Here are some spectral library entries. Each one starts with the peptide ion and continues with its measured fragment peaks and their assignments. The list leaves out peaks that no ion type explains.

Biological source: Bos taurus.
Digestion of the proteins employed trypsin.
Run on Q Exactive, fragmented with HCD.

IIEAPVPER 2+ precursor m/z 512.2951
175.119 ... 915 y1;
199.181 ... 712 a2;
227.176 ... 331 b2;
401.215 ... 175 y3;
597.336 ... 690 y5;
668.374 ... 372 y6;
797.416 ... 999 y7
Confidence: 0.99